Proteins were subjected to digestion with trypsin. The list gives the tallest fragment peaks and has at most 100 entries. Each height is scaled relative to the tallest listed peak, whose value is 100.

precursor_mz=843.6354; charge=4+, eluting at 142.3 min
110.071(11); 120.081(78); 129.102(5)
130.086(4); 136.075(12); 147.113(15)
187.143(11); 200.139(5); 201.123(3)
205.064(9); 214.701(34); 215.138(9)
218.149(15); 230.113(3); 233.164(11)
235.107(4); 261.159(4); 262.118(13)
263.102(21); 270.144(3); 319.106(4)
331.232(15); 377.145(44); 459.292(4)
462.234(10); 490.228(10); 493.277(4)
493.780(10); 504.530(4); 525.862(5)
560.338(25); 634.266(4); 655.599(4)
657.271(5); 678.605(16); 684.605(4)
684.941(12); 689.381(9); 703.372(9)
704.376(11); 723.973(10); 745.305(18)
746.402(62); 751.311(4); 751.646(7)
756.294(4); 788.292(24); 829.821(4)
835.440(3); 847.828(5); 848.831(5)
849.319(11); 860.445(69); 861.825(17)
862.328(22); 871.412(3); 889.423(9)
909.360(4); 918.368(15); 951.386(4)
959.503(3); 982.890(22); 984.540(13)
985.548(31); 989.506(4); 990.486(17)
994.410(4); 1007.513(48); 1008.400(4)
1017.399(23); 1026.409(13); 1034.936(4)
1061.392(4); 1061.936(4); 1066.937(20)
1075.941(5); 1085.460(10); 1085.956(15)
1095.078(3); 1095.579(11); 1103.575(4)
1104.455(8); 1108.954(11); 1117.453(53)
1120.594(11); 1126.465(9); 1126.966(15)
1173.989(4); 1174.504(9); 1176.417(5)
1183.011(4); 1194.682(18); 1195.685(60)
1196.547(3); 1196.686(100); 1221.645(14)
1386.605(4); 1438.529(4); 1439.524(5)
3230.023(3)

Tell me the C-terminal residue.
Residue: lysine (K).

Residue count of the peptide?
Length: 29 residues.

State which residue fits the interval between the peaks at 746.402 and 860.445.
Difference 114.043, in line with asparagine (N) (residue mass 114.043).

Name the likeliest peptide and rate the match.
M[+15.9949]GNEYTHPDDFDHFIESVTLFNGETQLAK [99%]

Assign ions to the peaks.
110.071 -> imm. H | 120.081 -> imm. F | 129.102 -> y1-H2O | 130.086 -> y1-NH3 | 136.075 -> imm. Y | 147.113 -> y1 | 187.143 -> int. TL-CO | 200.139 -> y2-H2O | 201.123 -> y2-NH3 | 205.064 -> b2 | 215.138 -> int. TL | 218.149 -> y2 | 230.113 -> int. TQ | 233.164 -> int. FI-CO | 235.107 -> int. DF-CO | 261.159 -> int. FI | 262.118 -> int. FN | 263.102 -> int. DF | 319.106 -> b3 | 331.232 -> y3 | 459.292 -> y4 | 525.862 -> b13+++ | 560.338 -> y5 | 655.599 -> b16+++ | 684.605 -> b17+++ | 689.381 -> y6 | 704.376 -> y13++ | 746.402 -> y7 | 751.311 -> b19+++ | 751.646 -> b19+++ iso1 | 788.292 -> b13++ | 849.319 -> b7 | 860.445 -> y8 | 861.825 -> b14++ | 862.328 -> b14++ iso1 | 909.360 -> b15-H2O++ | 918.368 -> b15++ | 982.890 -> b16++ | 989.506 -> y9-H2O | 990.486 -> y9-NH3 | 1007.513 -> y9 | 1017.399 -> b17-H2O++ | 1026.409 -> b17++ | 1061.392 -> b9 | 1066.937 -> b18-H2O++ | 1075.941 -> b18++ | 1103.575 -> y10-NH3 | 1117.453 -> b19-H2O++ | 1120.594 -> y10 | 1126.465 -> b19++ | 1126.966 -> b19++ iso1 | 1176.417 -> b10 | 1183.011 -> b20++ | 1221.645 -> y11 | 1438.529 -> b12 | 1439.524 -> b12 iso1

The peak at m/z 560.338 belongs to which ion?
Peak at m/z 560.338, assigned y5: the last 5 residues (TQLAK), charge 1+.

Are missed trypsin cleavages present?
The peptide contains none.

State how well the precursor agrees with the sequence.
The error is +1.1 ppm relative to the theoretical m/z of 843.6345.

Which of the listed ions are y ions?
y1, y2, y3, y4, y5, y6, y7, y8, y9, y10, y11 and y13.